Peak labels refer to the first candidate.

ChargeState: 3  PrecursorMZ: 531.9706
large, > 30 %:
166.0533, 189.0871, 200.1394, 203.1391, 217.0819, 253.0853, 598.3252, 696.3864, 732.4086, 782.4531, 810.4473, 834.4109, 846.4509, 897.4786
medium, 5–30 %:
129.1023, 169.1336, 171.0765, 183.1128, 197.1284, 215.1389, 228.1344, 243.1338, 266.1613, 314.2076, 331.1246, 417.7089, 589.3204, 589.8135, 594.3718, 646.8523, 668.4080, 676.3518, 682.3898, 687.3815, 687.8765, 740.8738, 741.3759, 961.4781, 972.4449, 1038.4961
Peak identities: 203.1391 -> y2 +LA, 266.1613 -> b2 +KH, 782.4531 -> b7, 598.3252 -> b11++, 646.8523 -> b12++ +P, 696.3864 -> b13++ +V, 589.3204 -> b11-H2O++, 589.8135 -> b11-NH3++, 687.3815 -> b13-H2O++, 687.8765 -> b13-NH3++
Peptide candidates:
#1 KHTSSLKVANEPVLA - very likely, 90%
Molecular formula: C70H120N20O22
Error: +0.9 ppm
Matched intensity: 25%
Bonds covered: 5 of 14
Protein match: Delta-1-pyrroline-5-carboxylate dehydrogenase, mitochondrial (ALDH4A1, P30038)
Taxon: Homo sapiens
Stretches of unproven order: K1-H2, T3-K7, V8-E11, L14-A15
Likely interfering peptide: TDNPRLLSM[+15.9949] (2+, m/z 531.77): 166.0533 -> y1, 217.0819 -> b2, 253.0853 -> y2, 331.1246 -> b3, 732.4086 -> y6, 810.4473 -> b7, 846.4509 -> y7, 897.4786 -> b8, 961.4781 -> y8

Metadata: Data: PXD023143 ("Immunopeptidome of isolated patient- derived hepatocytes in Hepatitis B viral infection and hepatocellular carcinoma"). The sample was obtained from Homo sapiens. Conditions of this sample: extract: HLA-I bound peptides (immunoprecipitation). No protease was used to prepare these peptides. The fragmentation method was HCD, and the measurements were made on Orbitrap Fusion Lumos.